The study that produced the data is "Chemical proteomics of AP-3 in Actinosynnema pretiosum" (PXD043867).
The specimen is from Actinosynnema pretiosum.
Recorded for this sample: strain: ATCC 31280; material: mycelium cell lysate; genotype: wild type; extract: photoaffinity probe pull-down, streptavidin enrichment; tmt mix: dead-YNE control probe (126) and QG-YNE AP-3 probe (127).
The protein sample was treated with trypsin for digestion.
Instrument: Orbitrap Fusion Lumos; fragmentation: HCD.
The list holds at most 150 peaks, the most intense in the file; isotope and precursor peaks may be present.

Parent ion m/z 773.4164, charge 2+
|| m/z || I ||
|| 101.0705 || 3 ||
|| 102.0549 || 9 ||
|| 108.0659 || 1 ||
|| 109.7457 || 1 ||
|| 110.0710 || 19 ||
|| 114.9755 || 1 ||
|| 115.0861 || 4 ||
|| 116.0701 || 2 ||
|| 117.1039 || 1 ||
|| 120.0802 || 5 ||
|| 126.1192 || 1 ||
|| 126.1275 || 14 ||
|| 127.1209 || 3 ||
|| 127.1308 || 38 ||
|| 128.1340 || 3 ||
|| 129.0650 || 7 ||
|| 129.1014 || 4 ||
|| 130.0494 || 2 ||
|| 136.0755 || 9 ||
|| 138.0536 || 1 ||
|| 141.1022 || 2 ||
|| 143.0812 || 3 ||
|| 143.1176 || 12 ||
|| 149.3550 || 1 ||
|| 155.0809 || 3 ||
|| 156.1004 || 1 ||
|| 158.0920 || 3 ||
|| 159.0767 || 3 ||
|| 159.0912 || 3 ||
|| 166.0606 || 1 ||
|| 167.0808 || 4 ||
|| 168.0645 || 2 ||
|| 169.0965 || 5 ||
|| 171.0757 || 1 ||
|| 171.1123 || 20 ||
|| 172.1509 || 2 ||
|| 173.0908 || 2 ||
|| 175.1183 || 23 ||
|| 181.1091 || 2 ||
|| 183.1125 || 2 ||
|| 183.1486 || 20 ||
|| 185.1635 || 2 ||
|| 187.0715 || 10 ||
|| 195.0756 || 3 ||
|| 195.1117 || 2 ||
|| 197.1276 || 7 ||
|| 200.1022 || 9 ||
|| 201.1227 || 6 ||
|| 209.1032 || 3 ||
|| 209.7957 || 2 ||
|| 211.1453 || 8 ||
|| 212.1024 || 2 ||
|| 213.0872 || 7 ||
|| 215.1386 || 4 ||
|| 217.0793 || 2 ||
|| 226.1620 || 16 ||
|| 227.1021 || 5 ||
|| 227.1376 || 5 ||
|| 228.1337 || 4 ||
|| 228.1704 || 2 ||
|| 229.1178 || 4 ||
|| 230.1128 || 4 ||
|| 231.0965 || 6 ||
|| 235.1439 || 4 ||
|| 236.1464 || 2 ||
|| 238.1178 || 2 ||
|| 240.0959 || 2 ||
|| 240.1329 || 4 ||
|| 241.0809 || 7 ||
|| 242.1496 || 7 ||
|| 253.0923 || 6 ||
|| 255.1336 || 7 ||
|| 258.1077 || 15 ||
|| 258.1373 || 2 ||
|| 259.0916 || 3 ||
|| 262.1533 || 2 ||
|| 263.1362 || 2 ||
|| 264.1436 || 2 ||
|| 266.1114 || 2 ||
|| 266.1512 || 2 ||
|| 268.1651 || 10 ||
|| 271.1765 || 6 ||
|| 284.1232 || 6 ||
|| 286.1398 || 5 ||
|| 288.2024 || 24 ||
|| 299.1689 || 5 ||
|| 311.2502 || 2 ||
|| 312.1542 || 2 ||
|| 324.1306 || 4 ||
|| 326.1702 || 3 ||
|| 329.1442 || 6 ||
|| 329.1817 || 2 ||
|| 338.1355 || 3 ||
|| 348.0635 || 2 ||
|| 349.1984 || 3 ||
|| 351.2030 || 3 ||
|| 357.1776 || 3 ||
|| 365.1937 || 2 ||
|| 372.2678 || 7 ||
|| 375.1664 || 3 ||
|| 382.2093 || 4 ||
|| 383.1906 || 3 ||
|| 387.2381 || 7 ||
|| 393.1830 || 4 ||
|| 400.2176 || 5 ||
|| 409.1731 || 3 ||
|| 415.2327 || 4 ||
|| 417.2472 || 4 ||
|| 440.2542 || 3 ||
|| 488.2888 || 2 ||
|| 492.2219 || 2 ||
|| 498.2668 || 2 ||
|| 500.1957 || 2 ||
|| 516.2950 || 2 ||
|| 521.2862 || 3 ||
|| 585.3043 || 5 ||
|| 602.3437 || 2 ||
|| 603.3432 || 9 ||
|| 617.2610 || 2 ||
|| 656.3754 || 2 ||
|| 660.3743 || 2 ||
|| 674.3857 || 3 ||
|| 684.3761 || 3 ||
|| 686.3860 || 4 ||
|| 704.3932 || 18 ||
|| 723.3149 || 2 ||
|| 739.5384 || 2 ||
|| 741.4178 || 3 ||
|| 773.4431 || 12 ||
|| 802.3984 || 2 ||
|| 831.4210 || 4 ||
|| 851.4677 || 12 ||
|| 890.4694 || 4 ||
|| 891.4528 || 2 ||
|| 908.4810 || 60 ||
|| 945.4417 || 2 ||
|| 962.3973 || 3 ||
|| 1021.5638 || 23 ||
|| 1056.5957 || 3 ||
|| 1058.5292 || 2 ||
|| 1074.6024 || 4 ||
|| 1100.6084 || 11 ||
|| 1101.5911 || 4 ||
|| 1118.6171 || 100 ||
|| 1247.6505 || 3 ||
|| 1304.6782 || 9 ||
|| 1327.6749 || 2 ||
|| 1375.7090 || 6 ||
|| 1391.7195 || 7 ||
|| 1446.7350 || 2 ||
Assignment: VAAGEPLGFTSVELR
Chance of being right: 0.99
Modified residues: none
Calculated monoisotopic mass: 1544.8199 Da
Share of listed intensity explained: 56%
Bonds covered: 12 of 14
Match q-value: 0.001
From protein: Biotin-dependent 3-methylcrotonyl-coenzyme A carboxylase alpha1 subunit (KCV87_24745, A0AA45L3R0)
Residues: 318-332
Protein's organism: Actinosynnema pretiosum
Stretches of unproven order: V1-A2, S11-V12
Annotation: y1+ = 175.12, y2+ = 288.20, y3+ = 417.25, y5+ = 603.34, y6+ = 704.39, y7+ = 851.47, y8+ = 908.48, y9+ = 1021.56, y10+ = 1118.62, y11+ = 1247.65, y12+ = 1304.68, y13+ = 1375.71, b2+ = 171.11, b3+ = 242.15, b4+ = 299.17, y1-NH3+ = 158.09, y2-NH3+ = 271.18, y3-NH3+ = 400.22, y6-H2O+ = 686.39, y8-H2O+ = 890.47, y8-NH3+ = 891.45, y10-H2O+ = 1100.61, y10-NH3+ = 1101.59, a2+ = 143.12, int AG-CO = 101.07, int AA-CO = 115.09, int AG = 129.07, int AA = 143.08, int GE-CO = 159.08, int PL-CO = 183.15, int GE = 187.07, int AAG = 200.10, int VE-CO = 201.12, int PL = 211.15, int EP = 227.10, int VE = 229.12, int AGE-H2O = 240.10, int AGE = 258.11, int GEP-H2O = 266.11, int PLG = 268.17, int GEP = 284.12, int AAGE = 329.14, int PLGF = 415.23, imm E = 102.05, imm F = 120.08